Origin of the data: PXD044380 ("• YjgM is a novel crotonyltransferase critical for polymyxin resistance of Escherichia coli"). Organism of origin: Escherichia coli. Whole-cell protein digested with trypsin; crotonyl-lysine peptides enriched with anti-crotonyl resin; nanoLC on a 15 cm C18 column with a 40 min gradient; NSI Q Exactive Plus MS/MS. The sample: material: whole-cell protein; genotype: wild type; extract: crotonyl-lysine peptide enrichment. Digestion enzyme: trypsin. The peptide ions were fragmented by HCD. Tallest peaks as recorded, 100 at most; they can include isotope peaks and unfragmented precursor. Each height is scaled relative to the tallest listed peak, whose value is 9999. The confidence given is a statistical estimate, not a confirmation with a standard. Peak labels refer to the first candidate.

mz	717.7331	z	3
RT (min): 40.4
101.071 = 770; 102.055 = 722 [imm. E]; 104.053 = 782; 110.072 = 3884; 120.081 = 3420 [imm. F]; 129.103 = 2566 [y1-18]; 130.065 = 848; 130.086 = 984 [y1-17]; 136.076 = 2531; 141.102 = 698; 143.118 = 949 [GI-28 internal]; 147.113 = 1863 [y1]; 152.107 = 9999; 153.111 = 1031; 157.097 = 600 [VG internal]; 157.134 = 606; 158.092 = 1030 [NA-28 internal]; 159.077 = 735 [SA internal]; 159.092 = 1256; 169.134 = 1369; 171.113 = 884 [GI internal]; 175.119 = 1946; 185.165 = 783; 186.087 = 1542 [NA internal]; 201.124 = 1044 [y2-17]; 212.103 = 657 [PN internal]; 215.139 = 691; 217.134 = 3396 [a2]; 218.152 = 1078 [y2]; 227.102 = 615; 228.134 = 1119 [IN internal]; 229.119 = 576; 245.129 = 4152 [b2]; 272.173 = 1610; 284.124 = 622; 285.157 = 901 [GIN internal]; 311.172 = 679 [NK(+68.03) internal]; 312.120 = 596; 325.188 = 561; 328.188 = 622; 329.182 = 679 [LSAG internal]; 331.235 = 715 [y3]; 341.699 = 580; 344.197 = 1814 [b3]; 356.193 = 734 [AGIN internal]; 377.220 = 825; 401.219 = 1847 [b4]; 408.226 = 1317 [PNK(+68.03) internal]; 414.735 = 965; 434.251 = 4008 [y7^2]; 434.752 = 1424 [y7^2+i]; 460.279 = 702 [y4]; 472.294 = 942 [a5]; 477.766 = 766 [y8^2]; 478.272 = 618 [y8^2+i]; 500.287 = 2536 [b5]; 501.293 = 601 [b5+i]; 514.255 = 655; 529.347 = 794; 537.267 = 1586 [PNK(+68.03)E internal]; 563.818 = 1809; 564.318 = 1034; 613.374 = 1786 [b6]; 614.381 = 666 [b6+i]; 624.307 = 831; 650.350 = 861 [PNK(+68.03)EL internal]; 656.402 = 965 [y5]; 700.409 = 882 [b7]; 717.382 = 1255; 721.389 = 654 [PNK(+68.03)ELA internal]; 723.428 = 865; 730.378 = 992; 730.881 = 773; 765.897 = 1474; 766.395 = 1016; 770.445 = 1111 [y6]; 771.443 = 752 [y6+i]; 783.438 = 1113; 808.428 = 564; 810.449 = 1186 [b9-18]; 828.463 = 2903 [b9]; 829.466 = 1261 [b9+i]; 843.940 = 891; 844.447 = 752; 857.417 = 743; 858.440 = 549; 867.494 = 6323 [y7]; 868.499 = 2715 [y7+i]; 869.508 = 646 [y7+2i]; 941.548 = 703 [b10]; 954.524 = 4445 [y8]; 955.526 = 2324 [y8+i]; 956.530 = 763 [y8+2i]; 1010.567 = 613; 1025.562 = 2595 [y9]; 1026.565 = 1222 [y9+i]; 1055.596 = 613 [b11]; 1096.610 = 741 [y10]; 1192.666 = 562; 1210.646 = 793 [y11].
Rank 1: PFVGVLSAGINAASPNK(+68.03)ELAK
P(correct): 0.90
Modifications: crotonylation on K17 | Formula: C98H159N25O29 | Theoretical neutral mass: 2150.1736 Da | Precursor error: +1.8 ppm | Intensity explained: 62% | Bond coverage: 18 of 20 | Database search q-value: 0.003 | From protein: Maltose/maltodextrin-binding periplasmic protein (malE, P0AEY0) | Residues: 283-303 | Neutral mass: 2150.177 Da | Order not shown by the fragments: P1-F2, A8-G9